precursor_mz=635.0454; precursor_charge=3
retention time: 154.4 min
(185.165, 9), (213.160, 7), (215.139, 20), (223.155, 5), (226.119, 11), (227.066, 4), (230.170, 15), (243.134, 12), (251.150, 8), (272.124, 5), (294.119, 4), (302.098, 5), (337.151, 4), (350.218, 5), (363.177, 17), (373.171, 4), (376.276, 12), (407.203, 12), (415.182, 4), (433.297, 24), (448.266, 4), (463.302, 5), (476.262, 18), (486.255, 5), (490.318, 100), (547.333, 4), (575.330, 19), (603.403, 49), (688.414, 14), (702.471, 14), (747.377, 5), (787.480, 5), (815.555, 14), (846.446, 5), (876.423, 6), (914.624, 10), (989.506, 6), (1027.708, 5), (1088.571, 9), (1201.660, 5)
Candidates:
1. IEDGVPQHLVLVLGGK[+229.1629] (prob. 0.99)
Monoisotopic mass: 1902.1141 Da
Mass error: +0.1 ppm
Matched intensity: 90%
From protein: Collagen alpha-3(VI) chain (COL6A3, P12111)
Location: 1536-1551
Taxon: Homo sapiens
Ions assigned: 490.318 y3, 603.403 y4, 433.297 y2, 215.139 a2, 575.330 PQHLV internal, 476.262 PQHL internal, 363.177 PQH internal, 230.170 tag ion, 688.414 PQHLVL internal, 815.555 y6, 702.471 y5, 376.276 y1, 243.134 b2, 226.119 PQ internal, 914.624 y7, 1088.571 b10, 185.165 LV-CO internal, 251.150 HL internal, 213.160 LV internal, 876.423 b8, 989.506 b9, 486.255 b9-H2O²⁺, 272.124 DGV internal, 1027.708 y8, 223.155 HL-CO internal, 350.218 HLV internal, 1201.660 b11, 302.098 EDG internal, 463.302 HLVL internal, 415.182 b4

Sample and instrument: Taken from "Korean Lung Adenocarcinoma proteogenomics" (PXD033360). Material from Homo sapiens was analysed. Proteogenomic study of lung adenocarcinoma in never-smokers lacking EGFR and ALK alterations, integrating genome, transcriptome and TMT-based proteome and phosphoproteome of tumors and adjacent normal tissue. Tumors were classified into proliferation, immune, angiogenesis and metabolism subgroups with distinct outcomes. Each run is one high-pH fraction of a TMT 10-plex set mixing several patients' samples. Experimental condition: material: lung tissue; clinical group: never-smoker lung adenocarcinoma without EGFR or ALK alteration; extract: tryptic peptides, high-pH reversed-phase fraction, global proteome; fraction: 21. Cleaved with trypsin. The fragmentation method was HCD, and the measurements were made on Q Exactive.